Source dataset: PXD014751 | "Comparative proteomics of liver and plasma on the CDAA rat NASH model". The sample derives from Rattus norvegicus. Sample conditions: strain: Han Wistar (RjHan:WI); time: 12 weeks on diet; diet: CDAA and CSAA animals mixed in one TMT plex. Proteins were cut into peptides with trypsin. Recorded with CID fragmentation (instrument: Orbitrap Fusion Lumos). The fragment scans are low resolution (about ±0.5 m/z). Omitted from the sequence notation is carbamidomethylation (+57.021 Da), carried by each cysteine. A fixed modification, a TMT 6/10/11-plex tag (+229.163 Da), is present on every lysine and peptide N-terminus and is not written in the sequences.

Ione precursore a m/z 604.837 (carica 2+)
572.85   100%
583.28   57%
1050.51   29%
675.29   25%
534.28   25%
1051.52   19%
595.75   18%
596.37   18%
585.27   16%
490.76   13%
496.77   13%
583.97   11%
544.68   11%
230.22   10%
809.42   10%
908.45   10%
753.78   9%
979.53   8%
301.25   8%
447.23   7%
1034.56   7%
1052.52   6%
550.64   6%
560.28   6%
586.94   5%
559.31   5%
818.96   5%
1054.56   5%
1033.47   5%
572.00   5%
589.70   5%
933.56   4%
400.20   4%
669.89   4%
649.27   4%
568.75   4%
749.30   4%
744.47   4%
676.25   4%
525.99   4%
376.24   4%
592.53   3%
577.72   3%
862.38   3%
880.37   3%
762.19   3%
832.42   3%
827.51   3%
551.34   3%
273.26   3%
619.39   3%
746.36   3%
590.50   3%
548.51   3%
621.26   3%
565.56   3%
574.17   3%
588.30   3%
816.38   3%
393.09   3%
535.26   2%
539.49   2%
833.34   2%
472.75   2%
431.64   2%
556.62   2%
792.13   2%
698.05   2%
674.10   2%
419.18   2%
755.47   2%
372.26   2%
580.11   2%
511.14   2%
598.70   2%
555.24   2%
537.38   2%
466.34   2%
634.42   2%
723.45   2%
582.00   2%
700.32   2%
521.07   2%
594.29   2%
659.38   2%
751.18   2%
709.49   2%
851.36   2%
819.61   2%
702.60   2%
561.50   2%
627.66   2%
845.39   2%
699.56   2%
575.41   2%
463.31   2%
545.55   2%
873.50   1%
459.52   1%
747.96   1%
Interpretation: AVCDASK
P(correct): 99%
Explained intensity: 20%
Neutral mass: 1207.659 Da
Order taken from the database: none
Interpreted peaks:
- 273.26: a(1)
- 301.25: b(1)
- 372.26: a(2)
- 376.24: y(1)
- 400.20: b(2)
- 534.28: y(3)
- 535.26: y(3) isotope
- 560.28: b(3)
- 595.75: precursor-H2O 2+
- 649.27: y(4)
- 675.29: b(4)
- 676.25: b(4) isotope
- 746.36: b(5)
- 809.42: y(5)
- 908.45: y(6)